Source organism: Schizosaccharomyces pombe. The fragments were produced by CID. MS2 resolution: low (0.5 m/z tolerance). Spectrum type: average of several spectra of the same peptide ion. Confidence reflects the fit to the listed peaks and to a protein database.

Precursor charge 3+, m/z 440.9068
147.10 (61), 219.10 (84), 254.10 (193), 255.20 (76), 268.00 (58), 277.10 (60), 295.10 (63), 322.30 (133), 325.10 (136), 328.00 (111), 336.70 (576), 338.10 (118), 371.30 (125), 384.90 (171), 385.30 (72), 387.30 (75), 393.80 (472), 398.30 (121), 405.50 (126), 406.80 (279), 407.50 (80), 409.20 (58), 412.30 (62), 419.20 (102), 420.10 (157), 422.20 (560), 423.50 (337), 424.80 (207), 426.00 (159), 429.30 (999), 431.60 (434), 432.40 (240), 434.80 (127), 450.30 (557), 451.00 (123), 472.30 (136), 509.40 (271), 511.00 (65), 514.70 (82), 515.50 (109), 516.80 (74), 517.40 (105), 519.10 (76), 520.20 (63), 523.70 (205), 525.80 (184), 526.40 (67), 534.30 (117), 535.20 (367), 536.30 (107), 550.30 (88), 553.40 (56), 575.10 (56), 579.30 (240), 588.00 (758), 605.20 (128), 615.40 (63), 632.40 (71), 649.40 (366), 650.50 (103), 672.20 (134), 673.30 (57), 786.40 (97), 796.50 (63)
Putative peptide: RPPSAYNLFQK - 0.99
PTMs: none | Intensity explained: 48% | Cleavages seen: 7 of 10 | Protein: HMG box-containing protein C28F2.11 (SPBC28F2.11, Q9USU7) | Order not fixed by the main ion series: R1-P2, P3-A5
Peak identities: 147.10: y1; 254.10: b2; 325.10: y5++; 336.70: b6++; 393.80: b7++; 406.80: y6++; 420.10: b4-H2O; 422.20: y3; 450.30: b8++; 509.40: b5; 523.70: b9++; 534.30: y9++; 535.20: y4; 536.30: y4 M+1; 588.00: b10++; 649.40: y5; 650.50: y5 M+1; 672.20: b6; 673.30: b6 M+1; 786.40: b7